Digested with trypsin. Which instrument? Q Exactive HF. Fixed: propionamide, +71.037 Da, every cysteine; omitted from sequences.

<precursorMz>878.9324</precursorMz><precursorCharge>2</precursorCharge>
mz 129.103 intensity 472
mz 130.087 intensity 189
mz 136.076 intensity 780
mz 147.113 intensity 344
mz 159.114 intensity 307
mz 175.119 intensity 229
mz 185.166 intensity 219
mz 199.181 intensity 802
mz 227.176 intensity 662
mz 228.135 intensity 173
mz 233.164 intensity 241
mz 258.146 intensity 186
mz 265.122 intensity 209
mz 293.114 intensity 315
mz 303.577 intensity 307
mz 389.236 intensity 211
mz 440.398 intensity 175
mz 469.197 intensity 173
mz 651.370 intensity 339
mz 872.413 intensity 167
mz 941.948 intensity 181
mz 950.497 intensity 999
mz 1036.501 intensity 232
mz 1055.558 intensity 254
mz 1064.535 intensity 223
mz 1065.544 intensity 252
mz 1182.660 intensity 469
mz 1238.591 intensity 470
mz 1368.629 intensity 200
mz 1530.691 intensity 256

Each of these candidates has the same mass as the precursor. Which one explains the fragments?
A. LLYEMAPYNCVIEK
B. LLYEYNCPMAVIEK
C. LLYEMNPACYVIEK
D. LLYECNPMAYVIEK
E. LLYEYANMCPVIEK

LLYECNPMAYVIEK, choice D.

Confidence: very high
Explained peaks: y(1)-H2O (129.103); y(1)-NH3 (130.087); immonium Y (136.076); y(1) (147.113); a(2) (199.181); b(2) (227.176); y(2)-H2O (258.146); int. YE (293.114); y(3) (389.236); y(5) (651.370); y(8) (950.497); y(9) (1064.535); y(9) iso1 (1065.544); y(10) (1238.591); b(11) (1368.629); y(12) (1530.691)